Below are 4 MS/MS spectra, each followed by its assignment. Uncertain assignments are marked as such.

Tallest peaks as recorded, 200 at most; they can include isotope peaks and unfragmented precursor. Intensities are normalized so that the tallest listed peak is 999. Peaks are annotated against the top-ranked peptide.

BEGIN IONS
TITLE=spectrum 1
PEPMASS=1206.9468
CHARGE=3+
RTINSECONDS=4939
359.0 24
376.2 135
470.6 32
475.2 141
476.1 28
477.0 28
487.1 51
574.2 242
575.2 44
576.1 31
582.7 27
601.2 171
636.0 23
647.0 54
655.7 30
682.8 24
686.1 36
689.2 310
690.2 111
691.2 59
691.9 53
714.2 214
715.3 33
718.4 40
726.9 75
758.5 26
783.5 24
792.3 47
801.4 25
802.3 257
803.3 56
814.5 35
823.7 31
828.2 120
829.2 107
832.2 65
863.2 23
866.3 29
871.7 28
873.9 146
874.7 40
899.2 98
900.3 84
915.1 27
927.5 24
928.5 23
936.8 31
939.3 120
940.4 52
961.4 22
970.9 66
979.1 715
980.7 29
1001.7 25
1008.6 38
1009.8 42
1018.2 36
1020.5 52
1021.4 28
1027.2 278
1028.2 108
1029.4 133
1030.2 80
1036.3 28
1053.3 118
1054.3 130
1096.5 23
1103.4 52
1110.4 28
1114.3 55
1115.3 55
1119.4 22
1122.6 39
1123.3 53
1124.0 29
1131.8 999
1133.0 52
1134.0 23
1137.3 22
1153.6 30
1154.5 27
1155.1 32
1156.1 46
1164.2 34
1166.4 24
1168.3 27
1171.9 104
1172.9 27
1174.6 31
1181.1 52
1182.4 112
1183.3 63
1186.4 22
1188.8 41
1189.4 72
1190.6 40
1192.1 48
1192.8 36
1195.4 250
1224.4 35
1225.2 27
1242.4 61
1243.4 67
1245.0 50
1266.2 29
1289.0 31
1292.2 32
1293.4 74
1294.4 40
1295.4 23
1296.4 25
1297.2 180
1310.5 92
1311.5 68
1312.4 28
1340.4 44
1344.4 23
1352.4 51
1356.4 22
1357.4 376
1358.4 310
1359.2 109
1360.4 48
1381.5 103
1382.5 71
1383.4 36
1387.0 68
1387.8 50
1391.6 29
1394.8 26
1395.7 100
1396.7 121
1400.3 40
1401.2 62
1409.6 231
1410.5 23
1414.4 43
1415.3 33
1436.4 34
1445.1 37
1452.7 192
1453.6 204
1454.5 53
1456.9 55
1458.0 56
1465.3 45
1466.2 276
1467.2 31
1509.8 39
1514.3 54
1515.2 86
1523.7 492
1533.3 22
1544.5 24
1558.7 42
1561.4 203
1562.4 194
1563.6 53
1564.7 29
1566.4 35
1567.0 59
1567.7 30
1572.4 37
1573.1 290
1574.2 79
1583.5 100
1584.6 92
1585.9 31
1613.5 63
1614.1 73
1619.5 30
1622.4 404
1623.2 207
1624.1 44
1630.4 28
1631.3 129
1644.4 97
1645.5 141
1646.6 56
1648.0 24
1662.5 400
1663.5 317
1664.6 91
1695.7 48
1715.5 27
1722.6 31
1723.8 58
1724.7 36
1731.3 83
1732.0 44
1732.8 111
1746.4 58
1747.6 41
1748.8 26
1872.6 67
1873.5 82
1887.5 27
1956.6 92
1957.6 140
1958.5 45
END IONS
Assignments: y1 +K[TMT6plex] = 376.2, y2 +V = 475.2, y3 +V = 574.2, y4 +D = 689.2, y5 +I = 802.3, y6 +H = 939.3, y7 +N = 1053.3, y8 +E = 1182.4, y9 +Q = 1310.5, y10 +A = 1381.5, y11 +A = 1452.7, y12 +M = 1583.5, y13 2+ +Y = 873.9, y15 +PL = 1956.6, y15 2+ = 979.1, y16 2+ +T = 1029.4, y18 2+ +GF = 1131.8, y24 2+ = 1453.6, b3 +[TMT6plex]-EGA = 487.1, b4 +N = 601.2, b5 +I = 714.2, b6 +N = 828.2, b7 +A = 899.2, b8 +Q = 1027.2, b9 +S = 1114.3, b10 +Q = 1242.4, b11 +N[Deamidated] = 1357.4, b12 +G = 1414.4, b13 +F = 1561.4, b14 +T = 1662.5, b24 2+ = 1409.6, b25 2+ +I = 1466.2, b26 2+ +D = 1523.7, b27 2+ +V = 1573.1, b28 2+ +V = 1622.4, y2 13C = 476.1, y3 13C = 575.2, y4 13C = 690.2, b5 13C = 715.3, y5 13C = 803.3, y6 13C = 940.4, b8 13C = 1028.2, y8 13C = 1183.3, y9 13C = 1311.5, b11 13C = 1358.4, y10 13C = 1382.5, b12 13C = 1415.3, b13 13C = 1562.4, y12 13C = 1584.6, b14 13C = 1663.5
Possible sequences:
1. [TMT6plex]-EGANINAQSQN[Deamidated]GFTPLYMAAQENHIDVVK[TMT6plex] | 90%
Matched intensity: 56%; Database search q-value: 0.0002; Protein: Ankyrin-2 (Ank2, Q8C8R3); Protein's organism: Mus musculus; Residues the ladder does not order: E1-A3, P15-L16

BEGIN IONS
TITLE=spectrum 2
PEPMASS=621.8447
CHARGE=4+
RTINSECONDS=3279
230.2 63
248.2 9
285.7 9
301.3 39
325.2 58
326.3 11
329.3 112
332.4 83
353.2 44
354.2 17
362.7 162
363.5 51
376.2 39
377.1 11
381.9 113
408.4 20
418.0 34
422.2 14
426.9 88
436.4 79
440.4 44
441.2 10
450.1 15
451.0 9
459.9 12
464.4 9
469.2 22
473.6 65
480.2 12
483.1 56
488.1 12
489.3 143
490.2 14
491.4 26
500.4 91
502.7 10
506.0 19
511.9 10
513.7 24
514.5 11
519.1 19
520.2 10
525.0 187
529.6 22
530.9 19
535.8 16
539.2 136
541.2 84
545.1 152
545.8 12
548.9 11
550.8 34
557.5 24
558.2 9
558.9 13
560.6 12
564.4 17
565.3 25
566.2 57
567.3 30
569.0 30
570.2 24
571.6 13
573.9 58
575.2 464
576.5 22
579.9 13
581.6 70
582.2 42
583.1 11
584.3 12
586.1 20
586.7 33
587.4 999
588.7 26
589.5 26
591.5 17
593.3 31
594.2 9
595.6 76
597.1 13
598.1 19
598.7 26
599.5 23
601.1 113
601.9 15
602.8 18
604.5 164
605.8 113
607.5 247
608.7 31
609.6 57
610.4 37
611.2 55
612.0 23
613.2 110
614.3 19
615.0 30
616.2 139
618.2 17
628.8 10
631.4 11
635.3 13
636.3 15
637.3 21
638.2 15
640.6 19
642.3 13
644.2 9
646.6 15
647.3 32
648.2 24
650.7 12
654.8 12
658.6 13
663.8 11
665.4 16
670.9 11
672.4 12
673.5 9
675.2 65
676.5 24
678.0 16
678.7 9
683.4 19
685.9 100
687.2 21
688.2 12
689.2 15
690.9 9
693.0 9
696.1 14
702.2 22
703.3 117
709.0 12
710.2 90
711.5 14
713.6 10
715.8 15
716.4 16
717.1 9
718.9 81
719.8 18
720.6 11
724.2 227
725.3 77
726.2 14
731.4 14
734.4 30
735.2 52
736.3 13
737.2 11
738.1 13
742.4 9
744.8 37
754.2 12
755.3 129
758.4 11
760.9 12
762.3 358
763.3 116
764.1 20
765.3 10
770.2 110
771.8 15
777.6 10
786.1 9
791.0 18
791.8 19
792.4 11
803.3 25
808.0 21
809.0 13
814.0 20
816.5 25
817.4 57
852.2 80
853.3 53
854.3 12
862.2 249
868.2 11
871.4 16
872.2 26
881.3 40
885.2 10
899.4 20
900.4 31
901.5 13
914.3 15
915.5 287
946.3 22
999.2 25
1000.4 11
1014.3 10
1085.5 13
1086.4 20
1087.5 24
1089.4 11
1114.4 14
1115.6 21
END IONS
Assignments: y4 = 376.2, y8 = 724.2, y8 2+ = 362.7, y9 2+ +Q = 426.9, y11 2+ +PV = 525.0, y14 2+ +PPQ = 685.9, y16 2+ +PA = 770.2, y18 2+ +PS = 862.2, b5 2+ = 332.4, b6 +V = 762.3, b6 2+ = 381.9, b13 2+ = 718.9, b13-H2O 2+ = 710.2, y4 13C = 377.1, y8 13C = 725.3, b6 13C = 763.3
Possible sequences:
1. [TMT6plex]-PAPAPVPSPAPPQPVQPGPPGGSR | 99%
Matched intensity: 22%; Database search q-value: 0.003; Protein: Rabphilin-3A (Rph3a, P47708); Protein's organism: Mus musculus; Residues the ladder does not order: P1-P5, P7-S8, P9-A10, P11-Q13, P14-V15, P17-P20, G21-R24

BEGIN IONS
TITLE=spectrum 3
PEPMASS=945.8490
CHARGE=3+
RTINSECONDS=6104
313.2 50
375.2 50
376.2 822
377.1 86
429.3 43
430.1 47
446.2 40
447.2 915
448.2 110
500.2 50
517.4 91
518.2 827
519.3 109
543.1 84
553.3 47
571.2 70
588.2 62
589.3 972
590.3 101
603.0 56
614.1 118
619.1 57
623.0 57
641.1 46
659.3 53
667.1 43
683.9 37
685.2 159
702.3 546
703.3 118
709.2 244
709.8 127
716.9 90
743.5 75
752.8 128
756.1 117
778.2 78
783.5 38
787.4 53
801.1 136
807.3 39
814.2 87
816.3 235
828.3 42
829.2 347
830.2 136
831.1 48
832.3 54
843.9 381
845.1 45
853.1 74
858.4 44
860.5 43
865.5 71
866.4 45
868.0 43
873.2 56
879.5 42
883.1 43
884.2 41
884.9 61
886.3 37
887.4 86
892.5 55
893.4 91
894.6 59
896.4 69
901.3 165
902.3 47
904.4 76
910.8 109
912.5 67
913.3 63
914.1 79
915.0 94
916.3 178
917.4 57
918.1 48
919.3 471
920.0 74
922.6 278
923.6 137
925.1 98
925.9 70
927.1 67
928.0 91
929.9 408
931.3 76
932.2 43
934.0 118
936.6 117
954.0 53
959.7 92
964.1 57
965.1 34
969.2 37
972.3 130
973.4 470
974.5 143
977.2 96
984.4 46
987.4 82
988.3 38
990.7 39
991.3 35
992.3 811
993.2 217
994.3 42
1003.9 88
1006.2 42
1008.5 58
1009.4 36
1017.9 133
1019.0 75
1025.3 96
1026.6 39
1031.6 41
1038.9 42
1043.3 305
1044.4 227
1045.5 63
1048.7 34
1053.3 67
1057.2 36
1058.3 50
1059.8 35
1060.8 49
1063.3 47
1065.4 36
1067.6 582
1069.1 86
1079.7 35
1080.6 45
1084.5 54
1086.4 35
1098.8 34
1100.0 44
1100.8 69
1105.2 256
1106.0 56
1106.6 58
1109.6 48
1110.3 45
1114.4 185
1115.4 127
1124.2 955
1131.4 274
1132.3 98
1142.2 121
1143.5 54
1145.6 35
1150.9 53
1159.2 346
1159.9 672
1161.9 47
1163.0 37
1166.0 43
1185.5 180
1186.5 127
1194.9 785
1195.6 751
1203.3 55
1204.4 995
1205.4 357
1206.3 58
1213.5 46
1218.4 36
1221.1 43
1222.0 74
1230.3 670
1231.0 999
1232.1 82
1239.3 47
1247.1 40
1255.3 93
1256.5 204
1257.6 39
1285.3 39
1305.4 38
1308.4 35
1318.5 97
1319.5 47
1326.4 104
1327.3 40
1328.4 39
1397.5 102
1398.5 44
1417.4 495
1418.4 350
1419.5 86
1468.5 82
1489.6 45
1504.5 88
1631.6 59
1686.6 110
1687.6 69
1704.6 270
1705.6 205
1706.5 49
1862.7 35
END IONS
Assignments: y1 +K[TMT6plex] = 376.2, y2 +A = 447.2, y3 +A = 518.2, y4 +A = 589.3, y5 +I = 702.3, y7 +DV = 916.3, y8 +G = 973.4, y10 +SA = 1131.4, y13 2+ +SSI = 709.8, y15 +NV = 1631.6, y15 2+ = 816.3, y17 2+ +LV = 922.6, y18 2+ +Y = 1003.9, b3 +[TMT6plex]-THC[Trioxidation] = 619.1, b5 +PI = 829.2, b6 +Y = 992.3, b7 +L = 1105.2, b8 +V = 1204.4, b9 +N = 1318.5, b10 +V = 1417.4, b10 2+ = 709.2, b11 +S = 1504.5, b11 2+ = 752.8, b13 +SI = 1704.6, b15 +SA = 1862.7, b17 2+ +GD = 1017.9, b18 2+ +V = 1067.6, b19 2+ +I = 1124.2, b20 2+ +A = 1159.9, b21 2+ +A = 1194.9, b22 2+ +A = 1231.0, y5-NH3 = 685.2, y10-NH3 = 1114.4, b13-H2O 2+ = 843.9, b14-H2O 2+ = 887.4, y1 13C = 377.1, y2 13C = 448.2, y3 13C = 519.3, y4 13C = 590.3, y5 13C = 703.3, b5 13C = 830.2, y7 13C = 917.4, y8 13C = 974.5, b6 13C = 993.2, b7 13C = 1106.0, y10-NH3 13C = 1115.4, y10 13C = 1132.3, b8 13C = 1205.4, b9 13C = 1319.5, b10 13C = 1418.4, b13 13C = 1705.6
Possible sequences:
1. [TMT6plex]-THC[Trioxidation]PIYLVNVSSISAGDVIAAAK[TMT6plex] | 80%
2. something else | 20%

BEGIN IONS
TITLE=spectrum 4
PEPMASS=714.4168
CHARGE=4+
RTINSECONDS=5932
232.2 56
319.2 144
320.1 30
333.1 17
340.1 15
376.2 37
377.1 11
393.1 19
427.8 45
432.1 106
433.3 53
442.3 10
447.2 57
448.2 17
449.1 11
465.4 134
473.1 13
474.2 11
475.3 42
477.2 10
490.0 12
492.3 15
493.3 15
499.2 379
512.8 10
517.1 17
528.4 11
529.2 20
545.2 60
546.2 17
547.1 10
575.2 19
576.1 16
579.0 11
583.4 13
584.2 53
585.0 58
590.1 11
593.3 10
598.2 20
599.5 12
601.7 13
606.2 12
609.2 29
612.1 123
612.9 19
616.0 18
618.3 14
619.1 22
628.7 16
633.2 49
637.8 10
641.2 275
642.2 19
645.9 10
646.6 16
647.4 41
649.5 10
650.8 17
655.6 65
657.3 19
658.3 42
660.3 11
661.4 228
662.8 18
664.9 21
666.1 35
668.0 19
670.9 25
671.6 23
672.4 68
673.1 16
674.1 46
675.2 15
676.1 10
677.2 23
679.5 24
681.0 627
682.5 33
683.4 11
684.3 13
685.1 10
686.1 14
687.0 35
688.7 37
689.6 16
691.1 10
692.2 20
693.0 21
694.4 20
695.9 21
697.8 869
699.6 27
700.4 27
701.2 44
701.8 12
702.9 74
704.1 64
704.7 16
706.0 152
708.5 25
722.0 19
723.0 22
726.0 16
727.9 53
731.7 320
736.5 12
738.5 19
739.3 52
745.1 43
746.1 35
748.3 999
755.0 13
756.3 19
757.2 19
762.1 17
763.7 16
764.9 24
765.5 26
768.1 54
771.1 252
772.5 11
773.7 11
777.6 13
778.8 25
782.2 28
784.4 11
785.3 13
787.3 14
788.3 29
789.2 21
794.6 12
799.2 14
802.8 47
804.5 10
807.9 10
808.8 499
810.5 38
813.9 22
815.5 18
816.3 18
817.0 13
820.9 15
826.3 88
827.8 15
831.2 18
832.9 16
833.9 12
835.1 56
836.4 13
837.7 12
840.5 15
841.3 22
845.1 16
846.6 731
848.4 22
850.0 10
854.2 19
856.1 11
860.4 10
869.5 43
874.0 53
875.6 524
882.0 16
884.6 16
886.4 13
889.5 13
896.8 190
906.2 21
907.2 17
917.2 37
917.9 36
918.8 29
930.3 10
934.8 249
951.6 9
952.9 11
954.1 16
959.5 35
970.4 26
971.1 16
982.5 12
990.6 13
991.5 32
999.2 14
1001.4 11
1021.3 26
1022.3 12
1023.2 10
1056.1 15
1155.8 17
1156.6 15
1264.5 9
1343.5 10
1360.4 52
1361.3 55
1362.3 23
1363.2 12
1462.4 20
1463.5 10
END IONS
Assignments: y2 +GR = 232.2, y3 +S = 319.2, y4 +L = 432.1, y5 +L = 545.2, y9 = 1021.3, y12 2+ +PNQ = 681.0, y13 2+ +T = 731.7, b8 2+ = 641.2, b9 2+ +I = 697.8, b10 2+ +T = 748.3, a2 = 658.3, y5 13C = 546.2, y9 13C = 1022.3
Possible sequences:
1. [TMT6plex]-K[TMT6plex]VVPVADIITPNQFEAELLSGR | 99%
Matched intensity: 32%; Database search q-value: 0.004; Protein: Pyridoxal kinase (Pdxk, Q8K183); Protein's organism: Mus musculus; Residues the ladder does not order: K1-I8, P11-Q13, F14-E17, G21-R22

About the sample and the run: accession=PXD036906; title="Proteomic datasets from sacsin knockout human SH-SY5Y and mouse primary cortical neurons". The biological material was derived from Mus musculus. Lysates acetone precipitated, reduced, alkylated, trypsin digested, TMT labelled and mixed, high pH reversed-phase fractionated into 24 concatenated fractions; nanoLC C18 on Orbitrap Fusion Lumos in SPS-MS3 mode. The protease here was trypsin. Precursor fragmentation: CID. Expect fragment mass errors of up to 0.5 m/z.